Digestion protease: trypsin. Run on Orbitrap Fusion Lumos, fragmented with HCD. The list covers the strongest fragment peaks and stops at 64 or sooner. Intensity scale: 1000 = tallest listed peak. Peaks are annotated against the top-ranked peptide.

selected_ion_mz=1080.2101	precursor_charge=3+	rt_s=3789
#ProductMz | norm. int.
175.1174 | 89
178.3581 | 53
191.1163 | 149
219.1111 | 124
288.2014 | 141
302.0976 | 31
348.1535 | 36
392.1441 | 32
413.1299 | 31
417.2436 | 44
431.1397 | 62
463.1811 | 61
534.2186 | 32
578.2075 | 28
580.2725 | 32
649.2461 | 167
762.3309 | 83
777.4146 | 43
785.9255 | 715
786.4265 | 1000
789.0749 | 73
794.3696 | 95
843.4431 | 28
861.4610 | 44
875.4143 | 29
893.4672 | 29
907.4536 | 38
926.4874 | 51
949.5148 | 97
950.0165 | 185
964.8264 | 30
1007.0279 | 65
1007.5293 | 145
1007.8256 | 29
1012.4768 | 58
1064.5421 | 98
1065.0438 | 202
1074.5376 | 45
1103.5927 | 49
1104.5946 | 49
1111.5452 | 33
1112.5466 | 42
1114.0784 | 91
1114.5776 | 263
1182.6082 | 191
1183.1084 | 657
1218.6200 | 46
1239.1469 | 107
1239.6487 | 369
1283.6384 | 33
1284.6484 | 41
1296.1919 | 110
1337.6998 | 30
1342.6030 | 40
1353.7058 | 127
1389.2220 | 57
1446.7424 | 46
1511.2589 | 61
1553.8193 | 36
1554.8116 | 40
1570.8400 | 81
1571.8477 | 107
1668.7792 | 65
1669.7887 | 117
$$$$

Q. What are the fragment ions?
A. y_1 +R 175.1174 | y_2 +L 288.2014 | y_3 +E 417.2436 | y_7 861.4610 | y_9 +LE 1103.5927 | y_10 +D 1218.6200 | y_13 +PVR 1570.8400 | y_13 2+ 785.9255 | y_14 2+ +D 843.4431 | y_16 2+ +IV 949.5148 | y_17 2+ +D 1007.0279 | y_18 2+ +D 1064.5421 | y_19 2+ +V 1114.0784 | y_20 2+ +H 1182.6082 | y_21 2+ +I 1239.1469 | b_2 +AF 219.1111 | b_3 +E 348.1535 | b_4 +D 463.1811 | b_5 +A 534.2186 | b_6 +D 649.2461 | b_7 +I 762.3309 | b_8 +I 875.4143 | b_9 +H 1012.4768 | b_10 +V 1111.5452 | b_15 1668.7792 | y_13-NH3 1553.8193 | y_13-NH3 2+ 777.4146 | a_2 191.1163 | precursor-NH3 3+ 1074.5376 | internal DAD 302.0976 | internal FED 392.1441 | internal EDAD 431.1397 | y_13 2+ M+1 786.4265 | y_16 2+ M+1 950.0165 | y_17 2+ M+1 1007.5293 | y_18 2+ M+1 1065.0438 | y_9 M+1 1104.5946 | b_10 M+1 1112.5466 | y_13-NH3 M+1 1554.8116 | y_13 M+1 1571.8477 | b_15 M+1 1669.7887

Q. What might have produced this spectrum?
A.
- AFEDADIIHVDDIVDPVRDLETITEELR: very high

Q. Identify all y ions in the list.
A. y1, y2, y3, y7, y9, y10, y13, y14, y16, y17, y18, y19, y20 and y21.